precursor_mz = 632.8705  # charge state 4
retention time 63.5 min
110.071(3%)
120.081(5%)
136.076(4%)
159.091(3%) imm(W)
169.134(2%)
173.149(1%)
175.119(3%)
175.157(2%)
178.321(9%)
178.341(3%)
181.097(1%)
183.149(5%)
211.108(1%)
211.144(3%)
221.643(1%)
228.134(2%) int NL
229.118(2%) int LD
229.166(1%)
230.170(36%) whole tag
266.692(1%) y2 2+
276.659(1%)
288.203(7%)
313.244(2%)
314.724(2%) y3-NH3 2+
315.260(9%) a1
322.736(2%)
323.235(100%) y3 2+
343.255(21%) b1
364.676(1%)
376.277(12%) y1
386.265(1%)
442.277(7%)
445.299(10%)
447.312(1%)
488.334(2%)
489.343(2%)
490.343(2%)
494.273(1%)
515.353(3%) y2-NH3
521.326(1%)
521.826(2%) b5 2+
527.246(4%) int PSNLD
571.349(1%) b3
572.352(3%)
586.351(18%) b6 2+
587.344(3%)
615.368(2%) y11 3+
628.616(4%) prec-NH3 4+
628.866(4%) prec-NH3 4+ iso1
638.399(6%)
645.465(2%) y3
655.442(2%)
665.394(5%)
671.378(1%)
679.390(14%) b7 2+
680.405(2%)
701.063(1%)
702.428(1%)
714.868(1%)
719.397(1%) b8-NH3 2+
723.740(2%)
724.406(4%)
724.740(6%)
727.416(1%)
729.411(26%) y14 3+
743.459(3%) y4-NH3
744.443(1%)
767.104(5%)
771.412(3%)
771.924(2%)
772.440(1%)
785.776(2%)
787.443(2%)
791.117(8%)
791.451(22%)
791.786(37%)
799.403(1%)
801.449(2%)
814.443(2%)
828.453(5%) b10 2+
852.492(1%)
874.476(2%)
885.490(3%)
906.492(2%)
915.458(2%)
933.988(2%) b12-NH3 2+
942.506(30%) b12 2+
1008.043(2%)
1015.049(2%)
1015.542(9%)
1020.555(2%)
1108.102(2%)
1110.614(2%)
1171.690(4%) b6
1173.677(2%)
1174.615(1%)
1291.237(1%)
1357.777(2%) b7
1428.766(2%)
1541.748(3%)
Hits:
* (+229.16)-LPMNK(+229.16)EWPSNLDLRK(+229.16) 99%
Mods: a TMT 6/10/11-plex tag on the N-terminus, a TMT 6/10/11-plex tag on K5 and a TMT 6/10/11-plex tag on K15
Error: -1.0 ppm
Bonds covered: 10 of 14
From protein: Carbamoyl-phosphate synthase [ammonia], mitochondrial (CPS1, P31327)
Position in protein: 827-841
Precursor neutral mass: 2527.453 Da
Residues whose order the peaks leave open: P2-M3, P8-N10, L11-D12

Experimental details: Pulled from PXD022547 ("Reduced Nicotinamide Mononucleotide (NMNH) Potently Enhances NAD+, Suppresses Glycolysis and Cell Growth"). This one is from Homo sapiens. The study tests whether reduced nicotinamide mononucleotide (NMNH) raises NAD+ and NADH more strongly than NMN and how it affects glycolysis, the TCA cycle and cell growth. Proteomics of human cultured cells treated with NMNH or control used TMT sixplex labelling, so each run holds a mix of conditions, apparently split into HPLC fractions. Sample conditions: material: cultured cells. The enzyme used for digestion was trypsin. Peptides were fragmented with HCD and the spectra were recorded on Orbitrap Fusion Lumos.